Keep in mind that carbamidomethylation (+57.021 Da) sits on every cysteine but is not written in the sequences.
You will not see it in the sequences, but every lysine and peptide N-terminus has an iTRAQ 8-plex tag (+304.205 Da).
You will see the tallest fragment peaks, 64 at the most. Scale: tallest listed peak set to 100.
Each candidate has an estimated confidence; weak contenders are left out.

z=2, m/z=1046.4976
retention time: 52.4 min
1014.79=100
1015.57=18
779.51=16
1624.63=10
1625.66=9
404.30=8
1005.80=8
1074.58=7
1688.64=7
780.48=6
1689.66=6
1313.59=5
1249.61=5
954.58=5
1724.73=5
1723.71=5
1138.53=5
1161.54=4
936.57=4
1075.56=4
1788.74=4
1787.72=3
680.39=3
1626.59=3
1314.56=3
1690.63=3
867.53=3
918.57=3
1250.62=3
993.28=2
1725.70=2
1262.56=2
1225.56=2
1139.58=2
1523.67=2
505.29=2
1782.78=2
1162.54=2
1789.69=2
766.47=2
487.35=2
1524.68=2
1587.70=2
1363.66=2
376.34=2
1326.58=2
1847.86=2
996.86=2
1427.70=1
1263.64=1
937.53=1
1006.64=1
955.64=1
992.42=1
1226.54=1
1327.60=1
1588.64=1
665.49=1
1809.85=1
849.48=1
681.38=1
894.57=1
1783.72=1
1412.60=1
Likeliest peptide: VTCTTSPM[+15.9949]DVSFAEAR
Certainty: high, 99%
Chemical formula: C80[13C]7H142N23[15N]O31S2
Error: -5.4 ppm
Matched intensity: 28%
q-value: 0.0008
Observed mass: 2090.981 Da
Residues the ladder does not order: C3-T4, P7-D9, S11-R16
Interpreted peaks: 376.34 (a1), 404.30 (b1), 487.35 (b2-H2O), 505.29 (b2), 680.39 (y6), 681.38 (y6 M+1), 766.47 (b4), 779.51 (y7), 780.48 (y7 M+1), 849.48 (b5-H2O), 867.53 (b5), 936.57 (b6-H2O), 937.53 (b6-H2O M+1), 954.58 (b6), 955.64 (b6 M+1), 1138.53 (y10), 1139.58 (y10 M+1), 1225.56 (y11), 1226.54 (y11 M+1), 1313.59 (b9), 1314.56 (b9 M+1), 1688.64 (y15), 1689.66 (y15 M+1)

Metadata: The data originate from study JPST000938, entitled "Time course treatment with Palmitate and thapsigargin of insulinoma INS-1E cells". Material from Rattus rattus was analysed. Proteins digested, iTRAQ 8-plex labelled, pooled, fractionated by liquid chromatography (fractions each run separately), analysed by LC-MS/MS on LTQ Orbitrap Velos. The sample: material: INS-1E insulinoma cells; strain: INS-1E. For digestion, trypsin was used. Spectra were acquired by CID fragmentation; the instrument was LTQ Orbitrap Velos. Fragment masses are of low resolution, good to about 0.5 m/z.